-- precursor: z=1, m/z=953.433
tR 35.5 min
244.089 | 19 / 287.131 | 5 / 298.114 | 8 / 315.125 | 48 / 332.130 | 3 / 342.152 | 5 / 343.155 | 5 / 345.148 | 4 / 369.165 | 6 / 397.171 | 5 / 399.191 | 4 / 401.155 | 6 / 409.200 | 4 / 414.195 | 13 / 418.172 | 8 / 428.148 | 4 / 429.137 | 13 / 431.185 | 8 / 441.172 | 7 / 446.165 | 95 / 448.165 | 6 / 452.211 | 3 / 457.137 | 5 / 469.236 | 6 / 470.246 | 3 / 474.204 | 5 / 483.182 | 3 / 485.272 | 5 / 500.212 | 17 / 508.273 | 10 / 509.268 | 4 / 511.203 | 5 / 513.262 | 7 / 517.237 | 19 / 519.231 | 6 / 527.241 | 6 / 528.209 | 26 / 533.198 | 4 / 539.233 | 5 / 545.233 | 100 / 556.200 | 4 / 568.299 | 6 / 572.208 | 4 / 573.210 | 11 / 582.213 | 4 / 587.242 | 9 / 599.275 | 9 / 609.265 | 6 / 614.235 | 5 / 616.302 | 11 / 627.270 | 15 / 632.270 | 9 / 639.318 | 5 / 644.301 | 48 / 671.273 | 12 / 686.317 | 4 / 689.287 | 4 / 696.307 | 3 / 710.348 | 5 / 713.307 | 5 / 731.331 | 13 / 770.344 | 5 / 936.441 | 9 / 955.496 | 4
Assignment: NEAMVVSGF
ID confidence: secure
Elemental formula: C41H64N10O14S
Calculated monoisotopic mass: 952.4324 Da
Intensity explained: 65%
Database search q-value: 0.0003
Source protein: Flotillin-1 (FLOT1, O75955)
Location: 8-16
Explained peaks:
| m/z | ion |
|---|---|
| 409.20 | y4+ |
| 508.27 | y5+ |
| 639.32 | y6+ |
| 710.35 | y7+ |
| 244.09 | b2+ |
| 315.13 | b3+ |
| 446.17 | b4+ |
| 545.23 | b5+ |
| 644.30 | b6+ |
| 731.33 | b7+ |
| 428.15 | b4-H2O+ |
| 429.14 | b4-NH3+ |
| 528.21 | b5-NH3+ |
| 627.27 | b6-NH3+ |
| 713.31 | b7-H2O+ |
| 770.34 | b8-H2O+ |
| 287.13 | a3+ |
| 418.17 | a4+ |
| 517.24 | a5+ |
| 616.30 | a6+ |
| 431.19 | int(EAMV) |
| 509.27 | y5+ M+1 |

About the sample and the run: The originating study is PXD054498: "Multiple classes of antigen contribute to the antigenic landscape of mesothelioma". The sample originates from Homo sapiens. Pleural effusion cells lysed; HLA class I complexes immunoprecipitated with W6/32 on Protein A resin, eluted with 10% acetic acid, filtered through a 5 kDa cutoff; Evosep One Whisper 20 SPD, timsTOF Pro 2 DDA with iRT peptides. Conditions of this sample: material: pleural effusion cells; clinical group: epithelioid malignant pleural mesothelioma; extract: HLA class I peptides (W6/32 immunoprecipitation). No protease step here; the peptides were measured undigested. Instrument for these spectra: Bruker Daltonics timsTOF series.